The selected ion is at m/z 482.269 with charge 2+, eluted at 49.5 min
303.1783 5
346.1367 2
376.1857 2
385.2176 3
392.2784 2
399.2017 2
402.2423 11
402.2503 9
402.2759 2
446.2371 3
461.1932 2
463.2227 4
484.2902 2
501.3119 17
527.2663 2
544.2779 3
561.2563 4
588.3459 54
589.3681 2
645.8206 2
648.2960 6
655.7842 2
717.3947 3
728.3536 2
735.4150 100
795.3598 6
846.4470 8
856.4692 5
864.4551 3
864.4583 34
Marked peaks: {"303.1783": "y2", "376.1857": "b3", "385.2176": "y3-NH3", "402.2423": "y3", "463.2227": "b4", "484.2902": "y4-NH3", "501.3119": "y4", "544.2779": "b5-H2O", "588.3459": "y5", "717.3947": "y6-H2O", "735.4150": "y6", "846.4470": "y7-H2O", "864.4583": "y7"}
Shortlist:
1) VEFSVVQR [99%]
Mods: none
Formula: C43H70N12O13
Calculated mass: 962.5185 Da
Intensity explained: 82%
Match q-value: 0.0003

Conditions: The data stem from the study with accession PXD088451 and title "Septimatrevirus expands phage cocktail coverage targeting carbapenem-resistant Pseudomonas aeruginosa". Septimatrevirus and Pbunavirus phages were isolated and characterized for host range against carbapenem-resistant Pseudomonas aeruginosa, cytotoxicity and cocktail stability. Proteomics was used to characterize a purified phage preparation (virion proteins); a single run is deposited. The enzyme used for digestion was trypsin. The mass spectrometer was timsTOF HT.